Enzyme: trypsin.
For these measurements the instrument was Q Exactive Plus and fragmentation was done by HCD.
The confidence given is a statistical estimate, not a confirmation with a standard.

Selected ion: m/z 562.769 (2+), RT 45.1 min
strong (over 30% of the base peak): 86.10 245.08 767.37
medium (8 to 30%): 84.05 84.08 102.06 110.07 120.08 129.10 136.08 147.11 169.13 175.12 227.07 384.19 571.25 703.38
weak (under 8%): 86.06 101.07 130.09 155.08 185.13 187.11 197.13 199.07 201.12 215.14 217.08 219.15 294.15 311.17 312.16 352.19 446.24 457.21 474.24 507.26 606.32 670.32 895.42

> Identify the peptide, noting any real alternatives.
EDIPVNYM(+15.99)K
Confidence: confident

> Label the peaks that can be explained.
84.05 -> Imm-E-H2O, 84.08 -> Imm-K-NH3, 86.10 -> Imm-L/I, 102.06 -> a1, 129.10 -> y1-H2O, 130.09 -> y1-NH3, 136.08 -> Imm-Y, 147.11 -> y1, 169.13 -> internal PV-CO, 197.13 -> internal PV, 217.08 -> a2, 227.07 -> b2-H2O, 245.08 -> b2, 294.15 -> y2, 311.17 -> internal PVN, 352.19 -> y6-CH4SO 2+, 384.19 -> y6 2+, 457.21 -> y3, 474.24 -> internal PVNY, 507.26 -> y4-CH4SO, 571.25 -> y4, 606.32 -> y5-CH4SO, 670.32 -> y5, 703.38 -> y6-CH4SO, 767.37 -> y6

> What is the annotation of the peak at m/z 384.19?
The identity of the m/z 384.19 peak is y6 2+: the last 6 residues (PVNYMK), charge 2+.

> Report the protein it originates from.
Beta-hexosaminidase subunit alpha (HEXA, P06865), residues 394 to 402.

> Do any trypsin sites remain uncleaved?
It has none.

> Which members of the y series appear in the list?
y1, y2, y3, y4, y5 and y6.